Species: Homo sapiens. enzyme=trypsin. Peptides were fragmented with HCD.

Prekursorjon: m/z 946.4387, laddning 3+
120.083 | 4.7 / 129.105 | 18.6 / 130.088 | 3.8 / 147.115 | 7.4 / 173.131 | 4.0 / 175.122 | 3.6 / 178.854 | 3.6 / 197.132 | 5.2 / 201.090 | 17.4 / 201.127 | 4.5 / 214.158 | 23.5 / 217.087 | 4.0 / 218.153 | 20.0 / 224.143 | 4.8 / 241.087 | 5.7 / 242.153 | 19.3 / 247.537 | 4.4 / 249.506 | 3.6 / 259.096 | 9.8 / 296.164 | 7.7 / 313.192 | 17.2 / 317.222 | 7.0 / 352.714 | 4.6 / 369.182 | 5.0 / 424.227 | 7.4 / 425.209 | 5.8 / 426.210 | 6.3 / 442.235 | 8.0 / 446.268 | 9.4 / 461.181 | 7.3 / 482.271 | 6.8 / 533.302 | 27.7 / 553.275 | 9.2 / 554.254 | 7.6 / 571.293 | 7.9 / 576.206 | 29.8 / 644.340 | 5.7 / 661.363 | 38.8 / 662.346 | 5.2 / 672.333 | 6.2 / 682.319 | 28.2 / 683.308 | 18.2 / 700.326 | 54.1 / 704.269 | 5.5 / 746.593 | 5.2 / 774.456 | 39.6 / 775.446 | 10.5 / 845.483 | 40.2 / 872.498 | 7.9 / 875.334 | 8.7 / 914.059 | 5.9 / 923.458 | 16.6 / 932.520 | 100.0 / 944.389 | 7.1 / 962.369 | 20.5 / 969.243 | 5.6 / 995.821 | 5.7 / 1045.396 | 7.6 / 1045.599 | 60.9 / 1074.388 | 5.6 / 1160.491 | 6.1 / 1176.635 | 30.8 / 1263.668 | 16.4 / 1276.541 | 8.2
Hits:
1. QLAEEEPM(ox)DTDQGNSMLSAIQSEVAK [99%]
PTMs: oxidation on M8 | Formula: C115H189N31O48S2 | Precursor error: +7.0 ppm | Cleavages seen: 17 of 25 | Source protein: Ubiquitin carboxyl-terminal hydrolase isozyme L5 (UCHL5, Q9Y5K5) | Species: Homo sapiens | Neutral mass: 2836.294 Da
Peak annotations: 147.12 y1 | 218.15 y2 | 317.22 y3 | 446.27 y4 | 533.30 y5 | 661.36 y6 | 774.46 y7 | 845.48 y8 | 932.52 y9 | 1045.60 y10 | 1176.64 y11 | 1263.67 y12 | 242.15 b2 | 313.19 b3 | 442.24 b4 | 700.33 b6 | 1160.49 b10 | 129.11 y1-H2O | 130.09 y1-NH3 | 201.13 y2-NH3 | 644.34 y6-NH3 | 224.14 b2-H2O | 296.16 b3-NH3 | 424.23 b4-H2O | 425.21 b4-NH3 | 553.28 b5-H2O | 554.25 b5-NH3 | 682.32 b6-H2O | 683.31 b6-NH3 | 214.16 a2 | 672.33 a6 | 201.09 int. AE | 217.09 int. DT | 241.09 int. EE-H2O | 259.10 int. EE | 576.21 int. PM(ox)DTD | 704.27 int. PM(ox)DTDQ